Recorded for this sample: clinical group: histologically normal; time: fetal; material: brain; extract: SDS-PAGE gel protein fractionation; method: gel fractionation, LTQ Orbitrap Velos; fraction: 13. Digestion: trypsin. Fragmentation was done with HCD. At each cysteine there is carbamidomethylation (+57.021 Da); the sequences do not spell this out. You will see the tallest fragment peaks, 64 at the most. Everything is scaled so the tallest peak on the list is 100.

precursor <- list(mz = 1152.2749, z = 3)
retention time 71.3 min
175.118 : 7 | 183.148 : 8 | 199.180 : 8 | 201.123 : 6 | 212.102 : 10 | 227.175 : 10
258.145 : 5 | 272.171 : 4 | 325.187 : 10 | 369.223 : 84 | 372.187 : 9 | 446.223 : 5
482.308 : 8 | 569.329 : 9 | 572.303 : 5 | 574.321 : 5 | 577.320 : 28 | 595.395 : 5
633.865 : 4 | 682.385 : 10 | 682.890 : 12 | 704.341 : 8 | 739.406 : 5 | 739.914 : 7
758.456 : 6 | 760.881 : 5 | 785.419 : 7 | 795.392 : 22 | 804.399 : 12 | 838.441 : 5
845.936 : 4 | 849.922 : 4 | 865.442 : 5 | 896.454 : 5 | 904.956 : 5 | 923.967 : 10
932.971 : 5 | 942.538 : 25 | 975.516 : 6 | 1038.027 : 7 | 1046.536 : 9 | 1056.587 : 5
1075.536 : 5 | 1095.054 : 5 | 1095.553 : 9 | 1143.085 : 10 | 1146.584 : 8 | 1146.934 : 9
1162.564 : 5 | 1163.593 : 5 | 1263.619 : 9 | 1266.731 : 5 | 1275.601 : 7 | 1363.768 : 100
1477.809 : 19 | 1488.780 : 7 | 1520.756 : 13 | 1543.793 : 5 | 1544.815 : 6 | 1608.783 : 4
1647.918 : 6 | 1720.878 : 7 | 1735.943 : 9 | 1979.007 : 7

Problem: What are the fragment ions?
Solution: y1 = 175.118 | a2 = 199.180 | int(LS) = 201.123 | int(NP) = 212.102 | b2 = 227.175 | int(SGL) = 258.145 | y2 = 272.171 | int(LNP) = 325.187 | y3 = 369.223 | int(SGLN) = 372.187 | y4 = 482.308 | int(PSYLL) = 574.321 | y10^2 = 577.320 | y5 = 595.395 | y11^2 = 633.865 | y12^2 = 682.385 | y12^2 13C = 682.890 | b13^2 = 704.341 | y13^2 = 739.406 | y13^2 13C = 739.914 | y6 = 758.456 | b14^2 = 760.881 | b15-H2O^2 = 795.392 | b15^2 = 804.399 | b18-H2O^2 = 923.967 | b18^2 = 932.971 | y8 = 942.538 | b20-NH3^2 = 1038.027 | b20^2 = 1046.536 | y9 = 1056.587 | b9 = 1075.536 | b21^2 = 1095.054 | b21^2 13C = 1095.553 | b22-NH3^2 = 1143.085 | b10 = 1162.564 | b11 = 1263.619 | y11 = 1266.731 | y12 = 1363.768 | y13 = 1477.809 | b14 = 1520.756 | b29^2 = 1543.793 | y15 = 1647.918 | b16 = 1720.878

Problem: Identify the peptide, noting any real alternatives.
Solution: LLEGEETRFSTSGLSISGLNPLPNPSYLLPPR - high

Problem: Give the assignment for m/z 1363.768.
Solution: m/z 1363.768 is identified as y12, representing the last 12 residues (PLPNPSYLLPPR), charge 1+.

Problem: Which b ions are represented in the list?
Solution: b2, b9, b10, b11, b13, b14, b15, b16, b18, b20, b21 and b29.

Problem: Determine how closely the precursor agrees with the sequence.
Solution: A theoretical m/z of 1152.2787 puts the error at -3.3 ppm.

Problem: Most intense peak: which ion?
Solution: m/z 1363.768 is assigned as y12, that is, the last 12 residues (PLPNPSYLLPPR), charge 1+.